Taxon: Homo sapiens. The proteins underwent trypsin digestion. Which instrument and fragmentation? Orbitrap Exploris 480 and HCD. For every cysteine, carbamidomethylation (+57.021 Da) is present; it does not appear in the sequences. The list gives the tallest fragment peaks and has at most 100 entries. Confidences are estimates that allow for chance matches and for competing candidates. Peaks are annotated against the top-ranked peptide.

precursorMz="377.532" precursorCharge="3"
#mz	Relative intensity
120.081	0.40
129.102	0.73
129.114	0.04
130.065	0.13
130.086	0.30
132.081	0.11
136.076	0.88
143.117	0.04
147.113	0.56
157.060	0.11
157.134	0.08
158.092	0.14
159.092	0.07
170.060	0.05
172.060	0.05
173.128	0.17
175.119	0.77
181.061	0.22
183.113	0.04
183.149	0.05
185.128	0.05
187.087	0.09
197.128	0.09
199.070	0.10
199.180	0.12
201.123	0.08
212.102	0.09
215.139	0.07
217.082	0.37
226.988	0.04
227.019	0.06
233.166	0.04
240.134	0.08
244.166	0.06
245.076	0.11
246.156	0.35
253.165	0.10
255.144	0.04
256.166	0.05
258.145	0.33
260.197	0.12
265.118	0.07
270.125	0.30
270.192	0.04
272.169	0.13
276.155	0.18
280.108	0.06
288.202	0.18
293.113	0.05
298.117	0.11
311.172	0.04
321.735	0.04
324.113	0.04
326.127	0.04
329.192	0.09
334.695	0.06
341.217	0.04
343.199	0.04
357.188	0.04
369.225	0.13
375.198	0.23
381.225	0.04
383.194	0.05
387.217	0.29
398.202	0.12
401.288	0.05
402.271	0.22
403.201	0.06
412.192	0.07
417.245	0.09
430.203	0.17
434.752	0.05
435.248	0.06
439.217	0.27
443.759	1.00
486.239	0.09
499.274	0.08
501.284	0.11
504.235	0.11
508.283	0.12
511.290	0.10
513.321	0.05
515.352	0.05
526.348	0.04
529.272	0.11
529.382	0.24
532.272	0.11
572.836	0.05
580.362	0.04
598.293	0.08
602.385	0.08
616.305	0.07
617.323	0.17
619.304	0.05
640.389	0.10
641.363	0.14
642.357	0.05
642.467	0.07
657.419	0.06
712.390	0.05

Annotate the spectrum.
175.12 -> y1, 246.16 -> y2, 375.20 -> y3, 504.24 -> y4, 617.32 -> y5, 387.22 -> y6(2+), 443.76 -> y7(2+), 508.28 -> y8(2+), 245.08 -> b2, 158.09 -> y1-NH3, 357.19 -> y3-H2O, 434.75 -> y7-H2O(2+), 435.25 -> y7-NH3(2+), 499.27 -> y8-H2O(2+), 217.08 -> a2, 129.11 -> immonium R

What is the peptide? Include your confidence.
* DELRLEEAR, 99%